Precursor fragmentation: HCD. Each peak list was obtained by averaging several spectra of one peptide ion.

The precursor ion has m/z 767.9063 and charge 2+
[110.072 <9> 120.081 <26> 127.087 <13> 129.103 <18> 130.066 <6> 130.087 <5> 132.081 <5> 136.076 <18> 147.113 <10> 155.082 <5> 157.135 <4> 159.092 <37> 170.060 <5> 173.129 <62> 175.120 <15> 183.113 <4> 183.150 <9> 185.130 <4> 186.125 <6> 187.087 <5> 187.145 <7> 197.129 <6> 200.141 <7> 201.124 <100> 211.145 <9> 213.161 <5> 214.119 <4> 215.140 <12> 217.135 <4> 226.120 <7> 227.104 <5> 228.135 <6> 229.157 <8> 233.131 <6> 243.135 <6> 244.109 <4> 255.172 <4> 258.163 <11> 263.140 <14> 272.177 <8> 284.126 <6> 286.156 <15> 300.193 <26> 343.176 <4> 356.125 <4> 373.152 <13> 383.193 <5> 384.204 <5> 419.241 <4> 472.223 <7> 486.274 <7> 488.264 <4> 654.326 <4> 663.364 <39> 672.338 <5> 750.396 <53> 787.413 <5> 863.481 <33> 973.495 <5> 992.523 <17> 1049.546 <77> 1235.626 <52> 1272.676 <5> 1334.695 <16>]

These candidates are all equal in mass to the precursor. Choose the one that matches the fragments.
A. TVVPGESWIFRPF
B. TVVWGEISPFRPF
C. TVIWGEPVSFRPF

(B)

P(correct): 99%
Identified fragments: 120.081 -> imm(F), 159.092 -> imm(W), 173.129 -> a_2, 183.113 -> b_2-H2O, 201.124 -> b_2, 215.140 -> internal-EI-CO, 243.135 -> internal-EI, 244.109 -> internal-WG, 258.163 -> internal-VW-CO, 263.140 -> y_2, 286.156 -> internal-VW, 300.193 -> b_3, 343.176 -> internal-VWG, 373.152 -> internal-WGE, 419.241 -> y_3, 472.223 -> internal-VWGE, 486.274 -> b_4, 488.264 -> internal-SPFR, 654.326 -> b_6-H2O, 663.364 -> y_5, 672.338 -> b_6, 750.396 -> y_6, 863.481 -> y_7, 992.523 -> y_8, 1049.546 -> y_9, 1235.626 -> y_10, 1272.676 -> b_11, 1334.695 -> y_11